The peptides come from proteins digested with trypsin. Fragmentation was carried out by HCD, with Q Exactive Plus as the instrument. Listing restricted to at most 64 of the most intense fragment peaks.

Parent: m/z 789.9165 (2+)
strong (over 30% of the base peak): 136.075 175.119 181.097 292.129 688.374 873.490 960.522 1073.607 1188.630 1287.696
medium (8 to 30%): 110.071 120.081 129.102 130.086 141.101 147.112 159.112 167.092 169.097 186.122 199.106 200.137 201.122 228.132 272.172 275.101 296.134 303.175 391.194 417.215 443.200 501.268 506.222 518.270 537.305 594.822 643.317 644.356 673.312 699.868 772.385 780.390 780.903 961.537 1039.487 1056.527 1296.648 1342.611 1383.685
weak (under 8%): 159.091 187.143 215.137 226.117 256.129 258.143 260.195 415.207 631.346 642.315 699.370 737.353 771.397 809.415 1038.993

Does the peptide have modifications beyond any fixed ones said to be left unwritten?
The answer is yes: carbamidomethylation on K7.

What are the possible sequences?
1. YQVDLSK[+57.0215]GLTNQR | fairly confident

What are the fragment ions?
136.075 [imm Y]; 175.119 [y1]; 187.143 [LT-CO internal]; 200.137 [QV-CO internal]; 201.122 [LS internal]; 215.137 [LT internal]; 228.132 [QV internal]; 275.101 [b2-NH3]; 292.129 [b2]; 303.175 [y2]; 391.194 [b3]; 417.215 [y3]; 501.268 [DLSK[+57.0215] internal]; 506.222 [b4]; 518.270 [y4]; 537.305 [y9++]; 594.822 [y10++]; 631.346 [y5]; 644.356 [y11++]; 688.374 [y6]; 699.370 [y12-H2O++]; 699.868 [y12-NH3++]; 780.903 [prec-H2O++]; 873.490 [y7]; 960.522 [y8]; 1073.607 [y9]; 1188.630 [y10]; 1287.696 [y11]

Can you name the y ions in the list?
y1, y2, y3, y4, y5, y6, y7, y8, y9, y10 and y11.